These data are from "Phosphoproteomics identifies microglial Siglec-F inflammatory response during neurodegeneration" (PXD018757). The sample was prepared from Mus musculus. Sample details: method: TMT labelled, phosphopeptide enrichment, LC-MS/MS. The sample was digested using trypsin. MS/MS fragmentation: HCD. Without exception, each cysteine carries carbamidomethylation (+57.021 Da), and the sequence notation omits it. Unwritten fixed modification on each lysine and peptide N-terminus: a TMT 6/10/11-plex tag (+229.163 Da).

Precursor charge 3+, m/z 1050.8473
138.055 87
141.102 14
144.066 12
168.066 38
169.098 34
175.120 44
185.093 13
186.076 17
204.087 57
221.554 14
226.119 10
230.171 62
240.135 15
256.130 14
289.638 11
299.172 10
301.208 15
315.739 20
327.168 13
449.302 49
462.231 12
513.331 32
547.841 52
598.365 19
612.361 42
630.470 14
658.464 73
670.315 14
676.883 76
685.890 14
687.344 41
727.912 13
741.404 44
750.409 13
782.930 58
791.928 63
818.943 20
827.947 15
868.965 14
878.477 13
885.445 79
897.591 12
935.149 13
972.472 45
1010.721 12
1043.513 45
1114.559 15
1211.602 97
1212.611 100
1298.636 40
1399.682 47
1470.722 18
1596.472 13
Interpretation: AKPAAQS[Phospho]EEETATSPAASPTPQSAER (0.98)
Modified residues: phosphorylation on S7
Chemical formula: C123[13C]8H215N34[15N]2O51P
Precursor mass error: -2.6 ppm
Explained intensity: 72%
Species: Mus musculus
Stretches of unproven order: P3-A5, S7-T11, P19-T20, P21-Q22, S23-E25
Identified fragments:
ion	m/z
y1	175.120
y4	462.231
y6	687.344
y8	885.445
y9	972.472
y10	1043.513
y11	1114.559
y12	1211.602
y13	1298.636
y14	1399.682
y15	1470.722
b1	301.208
b2	658.464
b5	897.591
b5^2	449.302
b6^2	513.331
y6-17	670.315
b7-98^2	547.841
b8-98^2	612.361
b9-98^2	676.883
b10-98^2	741.404
b11-98^2	791.928
a2	630.470
internal PA-28	141.102
internal PA	169.098
internal SP	185.093
internal PQ	226.119
internal PAA	240.135
internal SPA	256.130
internal TPQ	327.168
intact tag	230.171
y12 M+1	1212.611